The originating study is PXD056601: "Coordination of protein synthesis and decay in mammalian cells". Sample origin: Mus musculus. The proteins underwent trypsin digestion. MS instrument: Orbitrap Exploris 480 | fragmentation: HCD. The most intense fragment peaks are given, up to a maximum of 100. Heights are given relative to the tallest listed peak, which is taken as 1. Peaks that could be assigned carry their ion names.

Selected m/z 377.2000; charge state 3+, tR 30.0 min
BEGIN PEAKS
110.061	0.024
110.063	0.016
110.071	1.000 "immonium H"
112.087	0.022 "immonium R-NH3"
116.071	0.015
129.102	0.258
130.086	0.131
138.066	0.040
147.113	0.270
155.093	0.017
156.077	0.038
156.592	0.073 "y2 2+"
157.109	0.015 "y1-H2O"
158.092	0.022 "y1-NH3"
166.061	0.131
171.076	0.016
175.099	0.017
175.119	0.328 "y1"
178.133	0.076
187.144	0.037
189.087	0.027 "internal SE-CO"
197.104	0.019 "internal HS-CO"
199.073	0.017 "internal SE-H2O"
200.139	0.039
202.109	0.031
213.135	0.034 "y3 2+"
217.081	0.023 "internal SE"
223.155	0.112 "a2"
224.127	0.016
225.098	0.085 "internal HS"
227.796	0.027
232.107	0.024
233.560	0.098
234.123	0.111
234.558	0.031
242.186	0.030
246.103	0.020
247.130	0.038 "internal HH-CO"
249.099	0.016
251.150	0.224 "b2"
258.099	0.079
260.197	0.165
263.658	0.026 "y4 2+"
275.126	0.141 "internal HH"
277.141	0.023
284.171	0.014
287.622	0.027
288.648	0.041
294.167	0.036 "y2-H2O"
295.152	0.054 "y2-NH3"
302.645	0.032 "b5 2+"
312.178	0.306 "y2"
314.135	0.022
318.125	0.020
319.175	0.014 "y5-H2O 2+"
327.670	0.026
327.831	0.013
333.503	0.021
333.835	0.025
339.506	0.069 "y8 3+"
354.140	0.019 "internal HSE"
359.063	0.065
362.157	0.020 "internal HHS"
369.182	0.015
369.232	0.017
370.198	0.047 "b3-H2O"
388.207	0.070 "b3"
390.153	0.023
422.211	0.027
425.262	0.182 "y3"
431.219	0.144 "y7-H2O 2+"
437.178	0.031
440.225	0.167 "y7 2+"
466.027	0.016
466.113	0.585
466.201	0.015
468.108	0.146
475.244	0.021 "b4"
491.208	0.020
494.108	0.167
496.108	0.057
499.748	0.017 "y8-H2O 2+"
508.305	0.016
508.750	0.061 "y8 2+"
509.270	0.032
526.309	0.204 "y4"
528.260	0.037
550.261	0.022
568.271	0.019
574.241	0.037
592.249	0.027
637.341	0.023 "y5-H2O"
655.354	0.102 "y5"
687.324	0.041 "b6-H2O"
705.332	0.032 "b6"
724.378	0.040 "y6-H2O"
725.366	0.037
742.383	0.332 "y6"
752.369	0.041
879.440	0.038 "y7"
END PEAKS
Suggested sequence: LHHSETLHR 99%
Monoisotopic mass: 1128.5788 Da
Precursor mass error: -0.6 ppm
Backbone bonds with an ion: 8 of 8
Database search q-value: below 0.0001
From protein: Mixed lineage kinase domain-like protein (Mlkl, Q9D2Y4)
Residues: 309-317
Species: Mus musculus
Order not fixed by the main ion series: none